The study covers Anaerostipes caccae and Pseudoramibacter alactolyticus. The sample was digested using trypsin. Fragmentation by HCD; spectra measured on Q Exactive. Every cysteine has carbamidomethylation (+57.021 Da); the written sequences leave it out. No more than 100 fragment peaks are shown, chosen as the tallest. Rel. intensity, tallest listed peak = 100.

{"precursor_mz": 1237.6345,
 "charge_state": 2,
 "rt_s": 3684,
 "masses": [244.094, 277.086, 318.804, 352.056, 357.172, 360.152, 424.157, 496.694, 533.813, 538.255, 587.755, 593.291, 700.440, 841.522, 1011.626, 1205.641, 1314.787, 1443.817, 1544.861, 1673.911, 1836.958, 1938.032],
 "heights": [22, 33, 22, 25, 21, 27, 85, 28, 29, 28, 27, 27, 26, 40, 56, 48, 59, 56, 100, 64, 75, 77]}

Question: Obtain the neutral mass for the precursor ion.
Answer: 2473.254 Da, obtained as 2 × (m/z − 1.00728).

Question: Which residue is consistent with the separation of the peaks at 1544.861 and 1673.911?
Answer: The observed gap, 129.050, agrees with the residue mass of glutamate (E), 129.043.

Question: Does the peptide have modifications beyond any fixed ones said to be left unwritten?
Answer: Yes, the peptide is modified: oxidation on M1.

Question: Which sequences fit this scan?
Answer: M(ox)EFITYETEGFVGILTINRPK
Probability: 0.99
Other possibilities: n/a

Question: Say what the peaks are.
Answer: b2 at 277.086, b3-CH4SO at 360.152, b3 at 424.157, y7 at 841.522, y9 at 1011.626, y12 at 1314.787, y13 at 1443.817, y14 at 1544.861, y15 at 1673.911, y16 at 1836.958, y17 at 1938.032